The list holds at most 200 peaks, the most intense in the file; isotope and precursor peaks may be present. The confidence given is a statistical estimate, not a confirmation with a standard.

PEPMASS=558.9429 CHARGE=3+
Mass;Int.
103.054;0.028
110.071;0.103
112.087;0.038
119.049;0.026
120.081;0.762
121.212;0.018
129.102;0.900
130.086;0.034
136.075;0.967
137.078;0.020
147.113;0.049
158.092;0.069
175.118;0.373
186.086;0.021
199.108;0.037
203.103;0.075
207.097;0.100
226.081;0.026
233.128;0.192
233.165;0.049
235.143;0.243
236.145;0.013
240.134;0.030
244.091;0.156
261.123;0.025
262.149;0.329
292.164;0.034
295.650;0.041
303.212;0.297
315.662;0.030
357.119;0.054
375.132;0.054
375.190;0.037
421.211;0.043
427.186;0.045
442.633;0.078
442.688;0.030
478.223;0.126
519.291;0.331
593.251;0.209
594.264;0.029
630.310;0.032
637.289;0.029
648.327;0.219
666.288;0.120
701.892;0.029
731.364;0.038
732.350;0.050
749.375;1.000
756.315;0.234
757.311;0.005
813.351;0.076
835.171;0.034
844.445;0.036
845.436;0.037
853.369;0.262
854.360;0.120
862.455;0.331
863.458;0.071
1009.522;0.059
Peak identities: 112.09 [immonium R-NH3], 120.08 [immonium F], 136.08 [immonium Y], 137.08 [immonium Y iso1], 158.09 [y1-NH3+], 175.12 [y1+], 226.08 [internal EN-H2O], 244.09 [internal EN], 292.16 [b2+], 303.21 [y2+], 315.66 [y5-H2O++], 357.12 [internal ENM-H2O], 375.13 [internal ENM], 375.19 [y6++], 421.21 [b3+], 519.29 [y4+], 630.31 [y5-H2O+], 648.33 [y5+], 666.29 [b5+], 731.36 [y6-H2O+], 732.35 [y6-NH3+], 749.38 [y6+], 813.35 [b6+], 844.45 [y7-H2O+], 845.44 [y7-NH3+], 862.46 [y7+], 863.46 [y7+ iso1], 1009.52 [y8+]
Sequence: YKENMFITESEKR
Confidence: 98%
Other candidates: none close
Modifications: none
Theoretical neutral mass: 1673.8083 Da
Neutral mass: 1673.807 Da
Residues the ladder does not order: Y1-K2, N4-M5, S10-E11
Probably mixed in: VYPYDTDSR, charge 2, m/z 558.25; its peaks: 262.15 [y2+], 478.22 [y4+], 593.25 [y5+], 756.32 [y6+], 853.37 [y7+]

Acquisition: Conditions of this sample: material: cell pellet. Peptides were generated by digestion with trypsin. The instrument in this experiment was Q Exactive.